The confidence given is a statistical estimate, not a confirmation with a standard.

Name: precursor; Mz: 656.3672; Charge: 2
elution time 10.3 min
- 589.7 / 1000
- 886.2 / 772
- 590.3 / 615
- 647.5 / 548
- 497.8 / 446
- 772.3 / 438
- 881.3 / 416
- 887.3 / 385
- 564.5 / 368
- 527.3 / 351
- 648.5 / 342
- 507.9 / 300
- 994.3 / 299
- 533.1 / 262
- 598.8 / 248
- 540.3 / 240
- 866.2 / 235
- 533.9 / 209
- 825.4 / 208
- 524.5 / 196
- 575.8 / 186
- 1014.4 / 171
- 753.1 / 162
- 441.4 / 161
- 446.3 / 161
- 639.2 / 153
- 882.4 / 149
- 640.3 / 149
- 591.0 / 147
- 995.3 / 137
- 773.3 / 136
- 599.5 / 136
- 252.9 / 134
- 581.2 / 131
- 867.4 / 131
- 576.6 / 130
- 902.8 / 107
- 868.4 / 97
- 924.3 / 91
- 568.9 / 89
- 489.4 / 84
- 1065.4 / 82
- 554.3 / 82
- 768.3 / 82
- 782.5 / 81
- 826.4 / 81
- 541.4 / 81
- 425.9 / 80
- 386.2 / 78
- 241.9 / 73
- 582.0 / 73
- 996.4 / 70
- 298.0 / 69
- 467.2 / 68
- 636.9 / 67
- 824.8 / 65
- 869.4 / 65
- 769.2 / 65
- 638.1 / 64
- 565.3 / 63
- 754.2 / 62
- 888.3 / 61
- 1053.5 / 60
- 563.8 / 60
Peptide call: ALIKNPNDKALD
Match probability: 99%
Lower-ranked matches: none in contention
Mass error: +0.3 ppm | Explained intensity: 48% | Backbone bonds with an ion: 8 of 11 | Measured neutral mass: 1310.720 Da
Peak labels:
- 589.7 / 1000 <b_11++>
- 886.2 / 772 <y_8>
- 590.3 / 615 <n/a>
- 647.5 / 548 <precursor-H2O++>
- 497.8 / 446 <b_9++>
- 772.3 / 438 <y_7>
- 881.3 / 416 <n/a>
- 887.3 / 385 <y_8 M+1>
- 564.5 / 368 <y_10++>
- 527.3 / 351 <n/a>
- 648.5 / 342 <n/a>
- 507.9 / 300 <y_9++>
- 994.3 / 299 <b_9>
- 533.1 / 262 <n/a>
- 598.8 / 248 <n/a>
- 540.3 / 240 <b_5>
- 866.2 / 235 <b_8>
- 533.9 / 209 <n/a>
- 825.4 / 208 <n/a>
- 524.5 / 196 <n/a>
- 575.8 / 186 <n/a>
- 1014.4 / 171 <y_9>
- 753.1 / 162 <n/a>
- 441.4 / 161 <n/a>
- 446.3 / 161 <y_4>
- 639.2 / 153 <n/a>
- 882.4 / 149 <n/a>
- 640.3 / 149 <n/a>
- 591.0 / 147 <n/a>
- 995.3 / 137 <b_9 M+1>
- 773.3 / 136 <y_7 M+1>
- 599.5 / 136 <n/a>
- 252.9 / 134 <n/a>
- 581.2 / 131 <n/a>
- 867.4 / 131 <n/a>
- 576.6 / 130 <n/a>
- 902.8 / 107 <n/a>
- 868.4 / 97 <n/a>
- 924.3 / 91 <n/a>
- 568.9 / 89 <n/a>
- 489.4 / 84 <n/a>
- 1065.4 / 82 <b_10>
- 554.3 / 82 <n/a>
- 768.3 / 82 <n/a>
- 782.5 / 81 <n/a>
- 826.4 / 81 <n/a>
- 541.4 / 81 <b_5 M+1>
- 425.9 / 80 <n/a>
- 386.2 / 78 <n/a>
- 241.9 / 73 <n/a>
- 582.0 / 73 <n/a>
- 996.4 / 70 <n/a>
- 298.0 / 69 <b_3>
- 467.2 / 68 <n/a>
- 636.9 / 67 <n/a>
- 824.8 / 65 <n/a>
- 869.4 / 65 <n/a>
- 769.2 / 65 <n/a>
- 638.1 / 64 <n/a>
- 565.3 / 63 <n/a>
- 754.2 / 62 <n/a>
- 888.3 / 61 <n/a>
- 1053.5 / 60 <n/a>
- 563.8 / 60 <n/a>

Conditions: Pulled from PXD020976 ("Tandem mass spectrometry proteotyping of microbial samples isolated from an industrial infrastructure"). Digested with trypsin. Measurements were performed with LTQ Orbitrap as the instrument. Fragment masses are of low resolution, good to about 0.5 m/z.